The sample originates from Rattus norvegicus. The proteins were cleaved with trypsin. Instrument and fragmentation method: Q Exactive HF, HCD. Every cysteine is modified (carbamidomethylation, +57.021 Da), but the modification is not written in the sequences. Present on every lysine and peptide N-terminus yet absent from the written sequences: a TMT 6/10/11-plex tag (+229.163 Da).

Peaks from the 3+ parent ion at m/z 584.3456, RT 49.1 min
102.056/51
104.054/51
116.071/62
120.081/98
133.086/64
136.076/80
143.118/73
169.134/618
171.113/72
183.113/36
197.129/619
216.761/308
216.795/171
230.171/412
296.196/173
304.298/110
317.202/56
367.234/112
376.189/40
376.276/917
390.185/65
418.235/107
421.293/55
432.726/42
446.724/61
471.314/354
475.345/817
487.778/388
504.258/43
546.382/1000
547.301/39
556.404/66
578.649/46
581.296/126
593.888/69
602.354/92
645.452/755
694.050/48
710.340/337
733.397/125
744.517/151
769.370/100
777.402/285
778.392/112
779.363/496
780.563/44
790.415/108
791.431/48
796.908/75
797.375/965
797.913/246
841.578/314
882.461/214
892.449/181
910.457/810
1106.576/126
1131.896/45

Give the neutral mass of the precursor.
Applying (m/z − 1.00728) × 3 yields 1750.015 Da.

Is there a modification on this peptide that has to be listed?
Nope.

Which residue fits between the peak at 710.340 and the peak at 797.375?
Between the peaks lies a gap of 87.035, matching serine (S), for which the residue mass is 87.032.

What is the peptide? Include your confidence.
GMYESLPVVAVK (confidence 99%)

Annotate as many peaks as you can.
102.056 (immonium E); 104.054 (immonium M); 136.076 (immonium Y); 143.118 (internal-VA-CO); 169.134 (internal-PV-CO); 171.113 (internal-VA); 197.129 (internal-PV); 230.171 (whole tag); 296.196 (internal-PVV); 367.234 (internal-PVVA); 376.276 (y1); 418.235 (b2); 421.293 (y6 2+); 475.345 (y2); 546.382 (y3); 581.296 (b3); 645.452 (y4); 710.340 (b4); 744.517 (y5); 779.363 (b5-H2O); 797.375 (b5); 841.578 (y6); 882.461 (a6); 892.449 (b6-H2O); 910.457 (b6); 1106.576 (b8)